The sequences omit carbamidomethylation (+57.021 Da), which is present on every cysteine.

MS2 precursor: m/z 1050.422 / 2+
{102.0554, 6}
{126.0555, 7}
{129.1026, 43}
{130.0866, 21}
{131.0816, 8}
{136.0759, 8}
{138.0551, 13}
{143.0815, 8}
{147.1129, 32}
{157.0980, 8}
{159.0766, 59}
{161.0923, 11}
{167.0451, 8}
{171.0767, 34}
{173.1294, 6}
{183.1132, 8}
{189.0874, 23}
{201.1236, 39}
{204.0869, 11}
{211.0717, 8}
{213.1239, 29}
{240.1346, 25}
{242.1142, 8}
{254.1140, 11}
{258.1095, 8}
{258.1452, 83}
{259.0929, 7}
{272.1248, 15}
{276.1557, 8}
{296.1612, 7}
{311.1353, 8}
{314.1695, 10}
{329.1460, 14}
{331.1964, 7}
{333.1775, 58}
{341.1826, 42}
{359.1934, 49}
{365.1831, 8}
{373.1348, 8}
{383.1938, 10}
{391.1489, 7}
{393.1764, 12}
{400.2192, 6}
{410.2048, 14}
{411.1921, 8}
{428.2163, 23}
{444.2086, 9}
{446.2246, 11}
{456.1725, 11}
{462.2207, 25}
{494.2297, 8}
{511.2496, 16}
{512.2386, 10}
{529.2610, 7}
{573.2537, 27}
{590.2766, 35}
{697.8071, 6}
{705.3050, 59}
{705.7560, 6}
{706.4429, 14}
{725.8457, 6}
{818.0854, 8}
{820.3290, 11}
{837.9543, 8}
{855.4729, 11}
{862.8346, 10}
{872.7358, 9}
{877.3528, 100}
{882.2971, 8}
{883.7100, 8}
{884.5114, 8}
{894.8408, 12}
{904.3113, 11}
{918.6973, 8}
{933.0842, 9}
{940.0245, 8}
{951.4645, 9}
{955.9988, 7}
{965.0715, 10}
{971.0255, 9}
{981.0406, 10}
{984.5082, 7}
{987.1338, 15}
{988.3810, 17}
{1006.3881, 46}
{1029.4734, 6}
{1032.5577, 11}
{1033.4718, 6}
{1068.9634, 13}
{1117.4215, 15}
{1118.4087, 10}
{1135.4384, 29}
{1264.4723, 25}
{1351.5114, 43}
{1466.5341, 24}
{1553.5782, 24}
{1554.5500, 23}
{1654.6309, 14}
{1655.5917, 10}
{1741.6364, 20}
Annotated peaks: E immonium = 102.0554, y(1)-18 = 129.1026, y(1)-17 = 130.0866, a(2) = 131.0816, y(1) = 147.1129, int(GV) = 157.0980, b(2) = 159.0766, int(TS-28) = 161.0923, int(TS-18) = 171.0767, int(VT-28) = 173.1294, int(VT-18) = 183.1132, int(TS) = 189.0874, int(VT) = 201.1236, b(3)-18 = 240.1346, int(QE) = 258.1095, b(3) = 258.1452, int(EE) = 259.0929, y(2) = 276.1557, a(4) = 331.1964, y(3) = 333.1775, b(4)-18 = 341.1826, b(4) = 359.1934, int(DQE) = 373.1348, int(STSD) = 391.1489, b(5)-18 = 428.2163, y(4)-18 = 444.2086, b(5) = 446.2246, y(4) = 462.2207, b(6)-18 = 529.2610, y(5)-17 = 573.2537, y(5) = 590.2766, y(6) = 705.3050, y(7) = 820.3290, y(8) = 877.3528, y(9)-18 = 988.3810, y(9) = 1006.3881, y(10)-18 = 1117.4215, y(10)-17 = 1118.4087, y(10) = 1135.4384, y(11) = 1264.4723, y(12) = 1351.5114, y(13) = 1466.5341, y(14) = 1553.5782, y(15) = 1654.6309, y(16) = 1741.6364
Top hit: TGVTSTSDSEEEGDDQEGEK
Probability: 99%
Modified residues: none
Chemical formula: C80H126N22O44
Calculated monoisotopic mass: 2098.8298 Da
Backbone bonds with an ion: 18 of 19
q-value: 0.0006
From protein: PC4 and SFRS1-interacting protein (PSIP1, O75475)
Protein positions: 267-286
Organism: Homo sapiens
Neutral mass: 2098.829 Da
Residues whose order the peaks leave open: T1-G2

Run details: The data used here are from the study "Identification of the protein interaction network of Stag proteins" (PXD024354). The biological source of the sample is Homo sapiens. Experimental condition: strain: HCT116 RAD21-mAID-mClover OsTIR1; material: chromatin-bound protein immunoprecipitate. The digestion used trypsin. Acquisition instrument: Q Exactive. Processing: isotope clusters collapsed and converted to charge 1; other peaks left as measured.